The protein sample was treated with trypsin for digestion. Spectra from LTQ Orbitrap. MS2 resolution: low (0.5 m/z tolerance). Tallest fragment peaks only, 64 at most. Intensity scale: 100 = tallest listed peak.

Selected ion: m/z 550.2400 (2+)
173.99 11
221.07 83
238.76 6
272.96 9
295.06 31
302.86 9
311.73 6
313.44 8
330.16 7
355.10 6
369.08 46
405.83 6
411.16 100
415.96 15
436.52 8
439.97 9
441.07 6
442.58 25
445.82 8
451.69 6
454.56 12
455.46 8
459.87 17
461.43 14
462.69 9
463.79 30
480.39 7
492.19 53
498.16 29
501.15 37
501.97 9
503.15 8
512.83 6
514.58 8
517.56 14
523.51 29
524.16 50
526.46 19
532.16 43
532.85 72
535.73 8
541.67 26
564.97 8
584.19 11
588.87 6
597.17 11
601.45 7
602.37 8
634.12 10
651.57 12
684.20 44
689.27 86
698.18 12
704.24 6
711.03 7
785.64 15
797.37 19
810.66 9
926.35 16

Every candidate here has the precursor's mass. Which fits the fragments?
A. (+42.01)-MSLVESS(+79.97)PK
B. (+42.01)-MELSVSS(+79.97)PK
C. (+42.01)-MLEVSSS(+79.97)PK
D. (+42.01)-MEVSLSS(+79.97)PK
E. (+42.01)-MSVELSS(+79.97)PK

B, (+42.01)-MELSVSS(+79.97)PK.

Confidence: near certain, 98%
Assignments:
b1	173.99
y3	411.16
y8^2+	463.79
y4	498.16
precursor-H3PO4^2+	501.15
b5-H2O	584.19
y5	597.17
b5	602.37
y6	684.20
b6	689.27
y7	797.37
y8	926.35